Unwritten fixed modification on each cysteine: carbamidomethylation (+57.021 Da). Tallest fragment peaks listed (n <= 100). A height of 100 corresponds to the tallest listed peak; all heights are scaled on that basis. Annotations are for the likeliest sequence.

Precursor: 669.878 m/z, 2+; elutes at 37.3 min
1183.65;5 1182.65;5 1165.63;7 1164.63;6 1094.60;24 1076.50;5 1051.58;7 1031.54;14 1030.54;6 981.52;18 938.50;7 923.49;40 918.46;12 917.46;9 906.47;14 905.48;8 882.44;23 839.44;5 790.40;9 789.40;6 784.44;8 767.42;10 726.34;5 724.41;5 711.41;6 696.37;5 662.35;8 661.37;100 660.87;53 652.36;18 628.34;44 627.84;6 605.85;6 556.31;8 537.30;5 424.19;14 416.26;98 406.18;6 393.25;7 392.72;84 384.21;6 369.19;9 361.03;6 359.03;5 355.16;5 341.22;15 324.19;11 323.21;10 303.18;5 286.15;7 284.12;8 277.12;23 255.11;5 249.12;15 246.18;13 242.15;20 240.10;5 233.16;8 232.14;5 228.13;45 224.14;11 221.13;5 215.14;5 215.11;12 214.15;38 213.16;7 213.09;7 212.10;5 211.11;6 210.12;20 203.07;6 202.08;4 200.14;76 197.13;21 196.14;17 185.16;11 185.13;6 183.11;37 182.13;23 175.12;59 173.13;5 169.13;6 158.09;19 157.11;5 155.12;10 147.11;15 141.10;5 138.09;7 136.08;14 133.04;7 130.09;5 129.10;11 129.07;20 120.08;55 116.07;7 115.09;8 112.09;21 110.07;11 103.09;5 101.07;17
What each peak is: 661.37 = precursor-NH3²⁺; 416.26 = y4; 392.72 = y7²⁺; 200.14 = a2; 175.12 = y1; 660.87 = precursor-H2O²⁺; 228.13 = b2; 628.34 = y6; 923.49 = b8; 1094.60 = y10-NH3; 882.44 = y8-NH3; 112.09 = imm(R-NH3); 210.12 = b2-H2O; 242.15 = int LAG; 129.07 = int AG; 158.09 = y1-NH3; 981.52 = y9-NH3; 101.07 = a1; 341.22 = b3; 906.47 = b8-NH3; 215.11 = y2-NH3; 185.16 = int VL-CO; 324.19 = b3-NH3; 323.21 = b3-H2O; 767.42 = y7-NH3; 369.19 = int DRP; 556.31 = y10²⁺; 905.48 = b8-H2O; 784.44 = y7; 213.09 = int PD; 286.15 = y3-NH3; 1165.63 = b11 iso1; 213.16 = int VL; 711.41 = b6; 211.11 = b2-NH3; 605.85 = y11²⁺; 384.21 = y7-NH3²⁺; 1164.63 = b11; 185.13 = int LA; 537.30 = b5-H2O; 157.11 = y1-H2O; 303.18 = y3; 232.14 = y2
Suggested sequence: QVLVDRPDLAGR, very high
Calculated monoisotopic mass: 1337.7415 Da
Share of listed intensity explained: 62%
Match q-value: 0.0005
Order not shown by the fragments: V4-D5, P7-D8

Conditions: The sample was obtained from Synechococcus elongatus PCC 7942 = FACHB-805. Sample details: strain: PCC 7942; material: isolated thylakoid membranes; genotype: wild type; medium: BG11; treatment: growth light (40 µmol photons m-2 s-1); time: 14 days. The sample was digested using trypsin. Acquisition instrument: Q Exactive.